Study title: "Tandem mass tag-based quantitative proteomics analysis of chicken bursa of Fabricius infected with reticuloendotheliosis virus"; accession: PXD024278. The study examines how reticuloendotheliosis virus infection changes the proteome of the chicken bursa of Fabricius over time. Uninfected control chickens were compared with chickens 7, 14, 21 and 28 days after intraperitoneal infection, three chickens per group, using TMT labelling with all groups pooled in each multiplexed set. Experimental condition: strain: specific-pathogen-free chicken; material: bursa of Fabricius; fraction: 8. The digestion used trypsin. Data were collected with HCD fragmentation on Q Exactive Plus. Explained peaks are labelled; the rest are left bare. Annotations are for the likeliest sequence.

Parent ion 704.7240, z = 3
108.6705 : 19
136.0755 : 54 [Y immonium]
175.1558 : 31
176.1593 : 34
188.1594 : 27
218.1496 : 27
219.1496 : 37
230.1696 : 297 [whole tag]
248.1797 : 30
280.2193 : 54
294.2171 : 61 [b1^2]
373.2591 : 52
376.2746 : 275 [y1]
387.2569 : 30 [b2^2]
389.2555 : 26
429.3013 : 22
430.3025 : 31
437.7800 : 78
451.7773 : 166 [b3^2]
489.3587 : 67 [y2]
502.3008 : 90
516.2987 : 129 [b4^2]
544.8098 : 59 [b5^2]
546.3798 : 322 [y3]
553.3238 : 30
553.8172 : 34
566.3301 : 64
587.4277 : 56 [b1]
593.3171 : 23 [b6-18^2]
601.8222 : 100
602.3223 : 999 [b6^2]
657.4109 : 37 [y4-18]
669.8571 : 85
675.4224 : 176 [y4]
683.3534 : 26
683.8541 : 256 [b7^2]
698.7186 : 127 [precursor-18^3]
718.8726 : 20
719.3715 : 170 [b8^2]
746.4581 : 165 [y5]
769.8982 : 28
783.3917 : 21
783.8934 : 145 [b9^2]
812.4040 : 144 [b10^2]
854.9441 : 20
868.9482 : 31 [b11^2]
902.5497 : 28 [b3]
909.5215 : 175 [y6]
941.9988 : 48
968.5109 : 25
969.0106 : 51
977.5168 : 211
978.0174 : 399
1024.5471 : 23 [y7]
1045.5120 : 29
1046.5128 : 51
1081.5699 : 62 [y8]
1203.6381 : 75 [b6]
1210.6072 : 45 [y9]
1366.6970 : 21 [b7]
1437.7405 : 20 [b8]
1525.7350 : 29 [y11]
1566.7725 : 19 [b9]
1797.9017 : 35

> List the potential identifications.
(+229.16)-K(+229.16)WEEGDYAEGLK(+229.16)
Confidence: very high
Other contenders: none found